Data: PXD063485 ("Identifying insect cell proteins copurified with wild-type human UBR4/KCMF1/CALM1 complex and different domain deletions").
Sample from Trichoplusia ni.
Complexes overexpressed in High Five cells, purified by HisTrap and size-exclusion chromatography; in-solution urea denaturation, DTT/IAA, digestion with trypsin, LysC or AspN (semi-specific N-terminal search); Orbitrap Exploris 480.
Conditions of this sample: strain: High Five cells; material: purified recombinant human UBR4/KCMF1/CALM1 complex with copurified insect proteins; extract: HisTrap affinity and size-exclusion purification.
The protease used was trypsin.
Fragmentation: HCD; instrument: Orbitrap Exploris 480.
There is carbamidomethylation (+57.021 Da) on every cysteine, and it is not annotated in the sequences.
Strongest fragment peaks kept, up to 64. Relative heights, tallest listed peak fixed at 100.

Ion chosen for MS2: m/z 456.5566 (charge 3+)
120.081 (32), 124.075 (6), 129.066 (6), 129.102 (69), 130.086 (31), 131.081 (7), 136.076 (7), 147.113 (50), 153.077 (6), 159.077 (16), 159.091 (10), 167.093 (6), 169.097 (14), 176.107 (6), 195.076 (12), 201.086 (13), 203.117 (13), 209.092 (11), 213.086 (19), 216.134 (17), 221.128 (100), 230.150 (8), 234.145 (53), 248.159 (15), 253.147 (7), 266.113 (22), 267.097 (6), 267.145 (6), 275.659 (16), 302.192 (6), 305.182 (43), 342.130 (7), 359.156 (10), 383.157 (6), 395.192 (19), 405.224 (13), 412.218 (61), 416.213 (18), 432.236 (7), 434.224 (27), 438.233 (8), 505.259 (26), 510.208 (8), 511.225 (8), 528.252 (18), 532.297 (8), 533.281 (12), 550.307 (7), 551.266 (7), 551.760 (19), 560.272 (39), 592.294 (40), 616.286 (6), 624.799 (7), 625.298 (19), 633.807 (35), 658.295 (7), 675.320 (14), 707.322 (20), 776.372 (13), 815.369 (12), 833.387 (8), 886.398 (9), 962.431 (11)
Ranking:
- TFRQQDSAEASK | confident
Modifications: none
Calculated monoisotopic mass: 1366.6477 Da
Intensity explained: 67%
Backbone bonds with an ion: 11 of 11
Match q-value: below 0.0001
Protein: Uncharacterized protein LOC113498449 (LOC113498449, A0A7E5W0W7)
Location: 190-201
Taxon: Trichoplusia ni
Residues the ladder does not order: none
Annotation:
ion	m/z
imm F	120.081
y1-H2O	129.102
y1-NH3	130.086
int SA-CO	131.081
y1	147.113
int SA	159.077
int AE	201.086
b3 2+	203.117
y2-H2O	216.134
a2	221.128
y2	234.145
b4 2+	267.145
y3	305.182
int SAEA	359.156
b3	405.224
y4-H2O	416.213
int FRQ	432.236
y4	434.224
y5	505.259
int RQQD	528.252
b4	533.281
y10-H2O 2+	551.266
y10-NH3 2+	551.760
y10 2+	560.272
y6	592.294
y11-H2O 2+	624.799
y11-NH3 2+	625.298
y11 2+	633.807
y7	707.322
b6	776.372